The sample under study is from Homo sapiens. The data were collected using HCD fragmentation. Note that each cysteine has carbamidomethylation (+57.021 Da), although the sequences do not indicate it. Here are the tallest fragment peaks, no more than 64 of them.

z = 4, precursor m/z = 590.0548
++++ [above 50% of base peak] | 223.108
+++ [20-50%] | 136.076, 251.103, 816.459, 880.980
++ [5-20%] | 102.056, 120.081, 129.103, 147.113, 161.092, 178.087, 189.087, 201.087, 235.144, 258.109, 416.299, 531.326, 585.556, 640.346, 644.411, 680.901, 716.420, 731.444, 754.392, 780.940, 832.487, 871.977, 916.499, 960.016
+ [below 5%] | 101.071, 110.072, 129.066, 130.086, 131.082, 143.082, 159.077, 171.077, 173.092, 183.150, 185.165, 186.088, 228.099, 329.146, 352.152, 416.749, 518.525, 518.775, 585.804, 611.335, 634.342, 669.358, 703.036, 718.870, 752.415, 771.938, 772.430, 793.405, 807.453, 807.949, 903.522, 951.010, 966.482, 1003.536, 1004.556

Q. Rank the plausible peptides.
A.
  SYTSSAEAEASRLTATSIDRLK (0.99)

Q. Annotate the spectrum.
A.
147.113 y1
416.299 y3
531.326 y4
644.411 y5
731.444 y6
832.487 y7
416.749 y7++
903.522 y8
680.901 y12++
716.420 y13++
780.940 y14++
816.459 y15++
880.980 y16++
916.499 y17++
611.335 y17+++
960.016 y18++
640.346 y18+++
1003.536 y19++
669.358 y19+++
703.036 y20+++
251.103 b2
352.152 b3
129.103 y1-H2O
130.086 y1-NH3
771.938 y14-H2O++
772.430 y14-NH3++
807.453 y15-H2O++
807.949 y15-NH3++
871.977 y16-H2O++
951.010 y18-H2O++
223.108 a2
585.556 prec-H2O++++
585.804 prec-NH3++++
131.082 internal SA-CO
159.077 internal SA
161.092 internal TS-CO
171.077 internal TS-H2O
173.092 internal TA
189.087 internal TS
201.087 internal AE
102.056 imm(E)
136.076 imm(Y)

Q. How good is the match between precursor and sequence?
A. The computed m/z is 590.0540; the error is therefore +1.3 ppm.

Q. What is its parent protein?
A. Apolipoprotein L3 (APOL3, O95236), residues 243 to 264.

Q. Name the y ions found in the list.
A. y1, y3, y4, y5, y6, y7, y8, y12, y13, y14, y15, y16, y17, y18, y19 and y20.